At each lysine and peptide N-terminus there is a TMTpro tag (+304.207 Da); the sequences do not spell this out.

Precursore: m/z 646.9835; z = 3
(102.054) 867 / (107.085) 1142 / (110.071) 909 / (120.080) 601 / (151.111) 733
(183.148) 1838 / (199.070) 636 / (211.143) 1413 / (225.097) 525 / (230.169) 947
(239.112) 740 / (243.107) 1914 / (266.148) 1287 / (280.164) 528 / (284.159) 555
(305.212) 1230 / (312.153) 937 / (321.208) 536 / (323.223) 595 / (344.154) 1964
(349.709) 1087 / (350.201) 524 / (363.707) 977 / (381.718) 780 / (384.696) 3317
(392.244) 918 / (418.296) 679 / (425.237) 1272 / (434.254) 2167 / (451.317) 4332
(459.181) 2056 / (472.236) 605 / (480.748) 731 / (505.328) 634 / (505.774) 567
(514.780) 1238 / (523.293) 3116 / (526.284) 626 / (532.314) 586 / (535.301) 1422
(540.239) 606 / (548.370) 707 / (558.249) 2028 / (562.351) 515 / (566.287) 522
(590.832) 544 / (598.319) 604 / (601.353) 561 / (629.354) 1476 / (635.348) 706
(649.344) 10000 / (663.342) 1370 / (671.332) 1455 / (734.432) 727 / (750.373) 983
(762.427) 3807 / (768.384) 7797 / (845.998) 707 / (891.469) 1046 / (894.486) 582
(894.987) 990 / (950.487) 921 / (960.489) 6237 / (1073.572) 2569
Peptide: ETNLES[Phospho]LPLVDTHS (confident, 99%)
PTMs: phosphorylation on S6 | Monoisotopic mass: 1937.9308 Da
Peaks accounted for:
- immonium E, 102.054
- immonium H, 110.071
- LP-CO internal, 183.148
- LP internal, 211.143
- y2-H2O, 225.097
- TH internal, 239.112
- y2, 243.107
- tag ion, 305.212
- y3, 344.154
- y7^2, 384.696
- PLVD internal, 425.237
- b1, 434.254
- y4, 459.181
- PLVDT internal, 526.284
- b2, 535.301
- y5-H2O, 540.239
- y5, 558.249
- b3, 649.344
- PLVDTH internal, 663.342
- y6, 671.332
- a4, 734.432
- y7-H2O, 750.373
- b4, 762.427
- y7, 768.384
- b5, 891.469
- y9-H3PO4, 950.487
- b6-H3PO4, 960.489
- b7-H3PO4, 1073.572

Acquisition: Sample conditions: fraction: 5. Digested with trypsin. Fragment ions were generated by HCD.